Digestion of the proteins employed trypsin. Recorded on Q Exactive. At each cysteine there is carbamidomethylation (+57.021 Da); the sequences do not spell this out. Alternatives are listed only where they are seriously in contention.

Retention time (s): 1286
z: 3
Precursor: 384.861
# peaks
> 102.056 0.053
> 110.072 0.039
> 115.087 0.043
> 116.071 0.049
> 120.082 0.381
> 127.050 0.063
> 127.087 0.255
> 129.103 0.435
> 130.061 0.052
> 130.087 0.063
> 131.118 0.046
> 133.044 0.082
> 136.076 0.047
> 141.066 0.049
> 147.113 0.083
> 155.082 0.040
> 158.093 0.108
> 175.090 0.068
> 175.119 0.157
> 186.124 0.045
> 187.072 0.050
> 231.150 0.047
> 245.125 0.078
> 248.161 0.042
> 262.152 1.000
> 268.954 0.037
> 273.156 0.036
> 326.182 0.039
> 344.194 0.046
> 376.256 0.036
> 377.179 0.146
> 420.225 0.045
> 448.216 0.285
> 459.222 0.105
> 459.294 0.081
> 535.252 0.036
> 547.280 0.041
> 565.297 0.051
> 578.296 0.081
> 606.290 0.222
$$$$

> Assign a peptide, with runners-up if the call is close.
SGKADFVADSR
Confidence: firm

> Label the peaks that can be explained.
y2 at 262.152, imm. F at 120.082, y4 at 448.216, b6 at 606.290, y1 at 175.119, y3 at 377.179, y1-NH3 at 158.093, b5 at 459.222, a6 at 578.296, y2-NH3 at 245.125, b2-H2O at 127.050, internal AD at 187.072, b4 at 344.194, internal GK at 186.124, y5 at 547.280, b4-H2O at 326.182, b3 at 273.156

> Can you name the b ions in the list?
b3, b4, b5 and b6.

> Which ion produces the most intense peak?
Assignment for m/z 262.152: y2, i.e. the last 2 residues (SR), charge 1+.

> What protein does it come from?
Penicillin-binding protein activator LpoB (FUT82_13795, A0AAE6M7N8, Treponema phagedenis), residues 104 to 114 (not unique: other genes encoding it, 1).